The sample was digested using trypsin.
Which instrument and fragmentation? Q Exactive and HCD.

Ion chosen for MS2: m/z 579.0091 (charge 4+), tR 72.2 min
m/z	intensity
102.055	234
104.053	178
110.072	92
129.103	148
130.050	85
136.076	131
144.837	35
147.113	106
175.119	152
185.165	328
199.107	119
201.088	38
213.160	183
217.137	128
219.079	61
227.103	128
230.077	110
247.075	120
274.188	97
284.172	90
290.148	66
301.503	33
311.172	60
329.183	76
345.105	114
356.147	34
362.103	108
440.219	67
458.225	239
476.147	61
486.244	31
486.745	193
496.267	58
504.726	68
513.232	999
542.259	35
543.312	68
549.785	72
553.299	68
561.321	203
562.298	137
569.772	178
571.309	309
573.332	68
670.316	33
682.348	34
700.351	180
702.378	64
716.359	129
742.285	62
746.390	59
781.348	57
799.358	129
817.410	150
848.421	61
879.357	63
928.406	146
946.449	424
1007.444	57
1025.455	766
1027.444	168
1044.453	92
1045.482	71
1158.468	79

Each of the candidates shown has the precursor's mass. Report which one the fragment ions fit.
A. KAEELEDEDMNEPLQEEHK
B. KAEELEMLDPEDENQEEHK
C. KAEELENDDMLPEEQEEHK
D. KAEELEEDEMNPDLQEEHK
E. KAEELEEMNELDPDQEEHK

Candidate C: KAEELENDDMLPEEQEEHK. Ion types: b and y; matched: 9 for A, 9 for B, 14 for C, 9 for D and 9 for E.

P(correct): 99%
What each peak is: {"immonium E": 102.055, "immonium M": 104.053, "immonium H": 110.072, "y1-H2O": 129.103, "y1": 147.113, "PE-CO internal": 199.107, "AE internal": 201.088, "DM-CO internal": 219.079, "PE internal": 227.103, "ND internal": 230.077, "DM internal": 247.075, "y2": 284.172, "b3-H2O": 311.172, "b3": 329.183, "NDD internal": 345.105, "PEE internal": 356.147, "DDM internal": 362.103, "b4-H2O": 440.219, "b4": 458.225, "NDDM internal": 476.147, "y8^2": 513.232, "y4": 542.259, "a5": 543.312, "b5-H2O": 553.299, "y9^2": 569.772, "b5": 571.309, "y5": 670.316, "b6": 700.351, "PEEQEE internal": 742.285, "y6-H2O": 781.348, "y6": 799.358, "y7": 928.406, "y8-H2O": 1007.444, "y8": 1025.455, "b9": 1044.453, "b10-NH3": 1158.468}